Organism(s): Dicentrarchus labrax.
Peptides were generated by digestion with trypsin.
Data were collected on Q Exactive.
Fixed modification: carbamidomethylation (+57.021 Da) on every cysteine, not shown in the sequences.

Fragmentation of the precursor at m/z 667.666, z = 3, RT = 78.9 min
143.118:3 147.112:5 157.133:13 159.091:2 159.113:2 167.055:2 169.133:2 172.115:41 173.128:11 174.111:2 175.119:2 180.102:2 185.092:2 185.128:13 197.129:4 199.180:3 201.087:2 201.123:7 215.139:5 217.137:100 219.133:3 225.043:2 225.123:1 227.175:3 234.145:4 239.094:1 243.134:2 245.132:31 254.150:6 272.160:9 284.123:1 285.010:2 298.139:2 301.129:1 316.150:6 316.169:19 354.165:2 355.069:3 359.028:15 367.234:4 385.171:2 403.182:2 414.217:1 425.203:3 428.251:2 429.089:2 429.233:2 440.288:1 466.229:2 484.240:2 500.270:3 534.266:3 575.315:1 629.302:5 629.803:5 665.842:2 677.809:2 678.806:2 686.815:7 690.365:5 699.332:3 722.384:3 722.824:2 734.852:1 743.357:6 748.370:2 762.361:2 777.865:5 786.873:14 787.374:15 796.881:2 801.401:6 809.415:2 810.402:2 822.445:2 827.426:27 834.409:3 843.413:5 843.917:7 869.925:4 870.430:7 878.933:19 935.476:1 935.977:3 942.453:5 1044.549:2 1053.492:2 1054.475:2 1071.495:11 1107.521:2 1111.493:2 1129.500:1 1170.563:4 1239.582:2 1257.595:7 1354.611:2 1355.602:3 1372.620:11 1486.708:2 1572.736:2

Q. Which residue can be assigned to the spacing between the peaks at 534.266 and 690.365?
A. Measured gap 156.099 versus residue mass 156.101: a match to arginine (R).

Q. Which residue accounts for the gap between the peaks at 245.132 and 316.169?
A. The separation is 71.037, consistent with alanine (A) at residue mass 71.037.

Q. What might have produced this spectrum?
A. MIALSIDSVEDHRNWSK (high)

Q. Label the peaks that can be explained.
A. a2 (217.14), b2 (245.13), y6 (827.43), y15 2+ (878.93), b3 (316.17), y13 2+ iso1 (787.37), y13 2+ (786.87), IA internal (185.13), IA-CO internal (157.13), y8 (1071.50), LS-CO internal (173.13), y11 (1372.62), ALS internal (272.16), y14 2+ iso1 (843.92), y15-H2O 2+ iso1 (870.43), y10 (1257.60), LS internal (201.12), y11 2+ (686.82), y12 2+ (743.36), ALS-H2O internal (254.15), SID internal (316.15), y10 2+ (629.30), y10 2+ iso1 (629.80), y7 (942.45), y13-H2O 2+ (777.87), y1 (147.11), y14 2+ (843.41), y5 (690.37), y9 (1170.56), y2 (234.15), y15-H2O 2+ (869.93), y14-H2O 2+ (834.41), y16 2+ iso1 (935.98), y4 (534.27), y11-NH3 (1355.60), SIDS internal (403.18), y8-NH3 (1054.48), y13 (1572.74), y8-H2O (1053.49), imm(W) (159.09), SID-H2O internal (298.14), y6-NH3 (810.40), y6-H2O (809.42), LSID internal (429.23), y11-H2O (1354.61), y10-H2O (1239.58), y11-H2O 2+ (677.81), y16 2+ (935.48), y6 2+ (414.22), NW internal (301.13)

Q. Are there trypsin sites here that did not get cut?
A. The missed-cleavage count is 1, with no cut after R13.

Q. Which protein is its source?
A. Peroxiredoxin-6 (prdx6, A0A8P4KPD6), residues 67 to 83; it is shared, with other genes numbering 1.